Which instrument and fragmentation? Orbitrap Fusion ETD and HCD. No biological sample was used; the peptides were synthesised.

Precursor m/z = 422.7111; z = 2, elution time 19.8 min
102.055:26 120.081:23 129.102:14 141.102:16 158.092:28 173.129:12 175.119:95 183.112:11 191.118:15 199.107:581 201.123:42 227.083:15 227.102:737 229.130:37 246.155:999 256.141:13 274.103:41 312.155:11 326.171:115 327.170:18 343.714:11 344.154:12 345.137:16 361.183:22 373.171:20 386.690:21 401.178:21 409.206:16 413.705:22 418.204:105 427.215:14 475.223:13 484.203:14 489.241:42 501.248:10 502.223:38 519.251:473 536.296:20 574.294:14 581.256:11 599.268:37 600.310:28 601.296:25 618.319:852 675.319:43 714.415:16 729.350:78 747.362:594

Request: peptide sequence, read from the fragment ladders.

A precursor at m/z 422.7111 with charge 2+ means a neutral mass of 843.408 Da.

Start at 19.018 (water plus a proton) and follow the y series from the C-terminus:
y1 175.119: +156.101 = R
y2 246.155: +71.036 = A
y3 361.183: +115.028 = D
y4 418.204: +57.021 = G
y5 519.251: +101.047 = T
y6 618.319: +99.068 = V
y7 747.362: +129.043 = E
Last y ion to MH+: 97.05 = P

From a start of one proton (1.007), the b ions read from the N-terminal end:
b2 227.102: +226.095 = a gap that could be E + P
b3 326.171: +99.069 = V
b4 427.215: +101.044 = T
b6 599.268: +172.053 = a gap that could be D + G
From the last b ion to the whole peptide (MH+, less water): 227.14 = a gap that could be A + R, or L/I + N, or Q + V

PEVTGDAR is the matched peptide, and its calculated mass is 843.409 Da.

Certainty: 99%
Explained peaks: 175.119 is y1 +R; 246.155 is y2 +A; 361.183 is y3 +D; 418.204 is y4 +G; 519.251 is y5 +T; 618.319 is y6 +V; 747.362 is y7 +E; 227.102 is b2 +PE; 326.171 is b3 +V; 427.215 is b4 +T; 599.268 is b6 +GD; 158.092 is y1-NH3; 229.130 is y2-NH3; 344.154 is y3-NH3; 401.178 is y4-NH3; 502.223 is y5-NH3; 600.310 is y6-H2O; 601.296 is y6-NH3; 729.350 is y7-H2O; 409.206 is b4-H2O; 581.256 is b6-H2O; 199.107 is a2; 413.705 is precursor-H2O++; 173.129 is int(VT-CO); 183.112 is int(VT-H2O); 201.123 is int(VT); 274.103 is int(TGD); 345.137 is int(TGDA); 373.171 is int(VTGD); 102.055 is imm(E); 327.170 is b3 iso1